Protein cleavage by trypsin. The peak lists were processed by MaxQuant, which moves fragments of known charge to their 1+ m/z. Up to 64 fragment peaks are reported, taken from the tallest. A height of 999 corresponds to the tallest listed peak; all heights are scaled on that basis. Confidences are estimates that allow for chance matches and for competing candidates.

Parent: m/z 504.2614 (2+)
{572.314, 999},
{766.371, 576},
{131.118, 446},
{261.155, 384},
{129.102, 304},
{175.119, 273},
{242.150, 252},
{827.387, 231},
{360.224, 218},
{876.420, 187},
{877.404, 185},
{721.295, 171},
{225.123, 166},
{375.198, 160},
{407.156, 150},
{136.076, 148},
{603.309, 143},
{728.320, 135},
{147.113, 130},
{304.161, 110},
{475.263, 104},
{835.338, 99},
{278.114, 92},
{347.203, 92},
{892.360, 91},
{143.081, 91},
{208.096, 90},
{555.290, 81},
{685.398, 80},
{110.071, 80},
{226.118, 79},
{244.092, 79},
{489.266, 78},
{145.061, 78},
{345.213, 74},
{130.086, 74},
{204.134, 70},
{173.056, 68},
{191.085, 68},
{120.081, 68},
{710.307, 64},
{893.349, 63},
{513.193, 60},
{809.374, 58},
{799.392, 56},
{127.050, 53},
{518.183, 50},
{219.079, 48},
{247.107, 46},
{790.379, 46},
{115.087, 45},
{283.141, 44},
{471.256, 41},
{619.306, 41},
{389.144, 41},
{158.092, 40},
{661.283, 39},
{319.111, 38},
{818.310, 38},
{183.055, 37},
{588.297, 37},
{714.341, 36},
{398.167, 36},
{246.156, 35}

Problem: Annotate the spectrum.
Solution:
766.371,y7
261.155,y3
129.102,y1-H2O
242.150,b2
360.224,y4
876.420,y8-H2O
877.404,y8-NH3
225.123,b2-NH3
407.156,internal YNE
136.076,Imm-Y
603.309,y6
147.113,y1
489.266,y5
130.086,y1-NH3
204.134,y2
471.256,y5-H2O
389.144,internal YNE-H2O

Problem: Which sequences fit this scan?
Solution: LQYNEVGGK [almost certain, 99%]

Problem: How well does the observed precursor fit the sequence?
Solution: Computed m/z 504.2615, giving -0.1 ppm error.

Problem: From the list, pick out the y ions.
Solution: y1, y2, y3, y4, y5, y6 and y7.